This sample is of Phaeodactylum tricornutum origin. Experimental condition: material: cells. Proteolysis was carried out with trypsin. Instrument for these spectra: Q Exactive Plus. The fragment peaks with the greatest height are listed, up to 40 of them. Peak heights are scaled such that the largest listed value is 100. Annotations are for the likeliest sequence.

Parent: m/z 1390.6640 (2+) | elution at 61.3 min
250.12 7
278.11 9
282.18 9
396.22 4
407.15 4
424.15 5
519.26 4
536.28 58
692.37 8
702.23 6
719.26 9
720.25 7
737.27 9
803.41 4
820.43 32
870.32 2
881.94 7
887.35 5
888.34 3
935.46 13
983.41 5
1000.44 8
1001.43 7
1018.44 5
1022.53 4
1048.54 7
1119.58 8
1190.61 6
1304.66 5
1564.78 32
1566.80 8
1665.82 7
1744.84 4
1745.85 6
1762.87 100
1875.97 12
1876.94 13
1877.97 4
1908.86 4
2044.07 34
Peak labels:
536.28,y4
692.37,y6 +GV
820.43,y7 +Q
935.46,y8 +D
1048.54,y9 +I
1119.58,y10 +A
1190.61,y11 +A
1304.66,y12 +N
1564.78,y14 +PY
1665.82,y15 +T
1762.87,y16 +P
881.94,y16 2+
1875.97,y17 +L
2044.07,y19 +PA
1022.53,y19 2+
278.11,b2 +NY
407.15,b3 +E
737.27,b7
1018.44,b10 +PAL
519.26,y4-NH3
803.41,y7-NH3
1744.84,y16-H2O
1745.85,y16-NH3
719.26,b7-H2O
720.25,b7-NH3
887.35,b9-H2O
888.34,b9-NH3
1000.44,b10-H2O
1001.43,b10-NH3
250.12,a2
282.18,int PAL
Proposed peptide: NYEGDGTPALPTPYNAAIDQGVPYTR (99%)
Molecular formula: C123H182N32O42
Calculated monoisotopic mass: 2779.3089 Da
Precursor mass error: +1.6 ppm
Matched intensity: 90%
Cleavages seen: 15 of 25
Organism: Phaeodactylum tricornutum
Order taken from the database: N1-Y2, G4-T7, P8-A9, P13-Y14, G21-V22, P23-R26